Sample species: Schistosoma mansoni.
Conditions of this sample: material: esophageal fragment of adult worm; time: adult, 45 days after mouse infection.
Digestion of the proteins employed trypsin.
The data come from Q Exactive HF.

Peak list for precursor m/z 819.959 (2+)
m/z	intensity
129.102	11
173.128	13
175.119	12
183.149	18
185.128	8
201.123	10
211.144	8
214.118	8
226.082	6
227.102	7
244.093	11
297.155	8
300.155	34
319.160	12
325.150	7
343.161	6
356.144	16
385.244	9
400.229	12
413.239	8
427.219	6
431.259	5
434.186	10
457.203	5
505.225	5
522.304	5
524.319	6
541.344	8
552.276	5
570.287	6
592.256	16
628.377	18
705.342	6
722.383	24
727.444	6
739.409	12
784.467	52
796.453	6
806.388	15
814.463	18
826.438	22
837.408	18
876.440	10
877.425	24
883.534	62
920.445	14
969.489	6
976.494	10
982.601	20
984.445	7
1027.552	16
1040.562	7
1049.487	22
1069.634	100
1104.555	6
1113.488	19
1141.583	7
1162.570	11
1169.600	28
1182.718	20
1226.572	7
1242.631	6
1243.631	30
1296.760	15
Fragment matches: 175.119 y_1 | 226.082 b_2-H2O | 244.093 b_2 | 325.150 b_3-H2O | 343.161 b_3 | 457.203 b_4 | 524.319 y_5-NH3 | 541.344 y_5 | 552.276 b_5-H2O | 570.287 b_5 | 628.377 y_6 | 727.444 y_7 | 784.467 y_8 | 883.534 y_9 | 982.601 y_10 | 1069.634 y_11 | 1182.718 y_12 | 1296.760 y_13
Best hit: ENVNISVVGVSPGLVR - confident, 99%
Molecular formula: C71H123N21O23
Share of listed intensity explained: 39%
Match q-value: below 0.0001
Observed mass: 1637.903 Da
Residues whose order the peaks leave open: E1-N2, P12-V15
Likely also present: LADLIEM[Oxidation]NAEYIAR, 2+, precursor 819.41. Ions: 185.128 b_2 | 300.155 b_3 | 413.239 b_4 | 522.304 y_4 | 722.383 y_6